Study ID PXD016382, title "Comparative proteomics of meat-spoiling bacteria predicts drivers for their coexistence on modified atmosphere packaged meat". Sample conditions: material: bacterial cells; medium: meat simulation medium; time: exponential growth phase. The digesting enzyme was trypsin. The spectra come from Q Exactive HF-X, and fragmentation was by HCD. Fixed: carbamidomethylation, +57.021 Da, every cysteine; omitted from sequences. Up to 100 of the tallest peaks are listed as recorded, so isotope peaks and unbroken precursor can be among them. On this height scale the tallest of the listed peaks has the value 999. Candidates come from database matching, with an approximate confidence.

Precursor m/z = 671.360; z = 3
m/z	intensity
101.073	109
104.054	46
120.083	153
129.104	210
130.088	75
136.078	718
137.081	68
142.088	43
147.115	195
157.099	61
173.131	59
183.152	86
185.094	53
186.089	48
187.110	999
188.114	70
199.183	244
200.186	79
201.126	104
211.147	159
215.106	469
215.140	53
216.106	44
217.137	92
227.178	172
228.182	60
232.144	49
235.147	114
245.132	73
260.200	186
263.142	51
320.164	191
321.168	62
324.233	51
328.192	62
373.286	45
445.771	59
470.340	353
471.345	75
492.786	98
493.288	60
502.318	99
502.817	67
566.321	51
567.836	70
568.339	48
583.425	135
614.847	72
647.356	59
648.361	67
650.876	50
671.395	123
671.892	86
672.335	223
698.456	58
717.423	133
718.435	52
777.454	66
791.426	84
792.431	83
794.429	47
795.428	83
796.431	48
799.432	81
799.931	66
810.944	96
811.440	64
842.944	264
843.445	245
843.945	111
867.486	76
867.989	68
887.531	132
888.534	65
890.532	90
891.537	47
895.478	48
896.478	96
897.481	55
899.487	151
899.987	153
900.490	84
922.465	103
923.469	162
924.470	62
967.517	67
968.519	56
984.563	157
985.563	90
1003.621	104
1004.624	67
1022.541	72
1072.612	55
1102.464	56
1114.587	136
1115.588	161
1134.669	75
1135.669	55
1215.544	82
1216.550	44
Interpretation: DVISTM(ox)QHDTGIDIPLLK - confident
Modified residues: oxidation on M6
Explained intensity: 40%
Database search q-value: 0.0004
Stretches of unproven order: D1-V2, T5-I12
Peak assignments:
187.11: a_2
215.11: b_2
470.34: y_4
842.94: y_15^2
843.45: y_15^2 isotope
129.10: y_1-H2O
147.12: y_1
260.20: y_2
899.99: y_16^2 isotope
899.49: y_16^2
583.43: y_5
843.95: y_15^2 2nd isotope
101.07: Imm-Q
810.94: y_15-CH4SO^2
900.49: y_16^2 2nd isotope
799.43: y_14^2
867.49: y_16-CH4SO^2
130.09: y_1-NH3
471.35: y_4 isotope
188.11: a_2 isotope
867.99: y_16-CH4SO^2 isotope
799.93: y_14^2 isotope
811.44: y_15-CH4SO^2 isotope
328.19: b_3
698.46: y_6
324.23: int IPL
104.05: Imm-M
373.29: y_3
Another precursor seems to contribute: LYLHHILIMPSYQGQGLSQELLK (4+), giving y_6 717.42, b_6 777.45, y_8 887.53, b_7 890.53, b_8 1003.62, y_10 1072.61, b_9 1134.67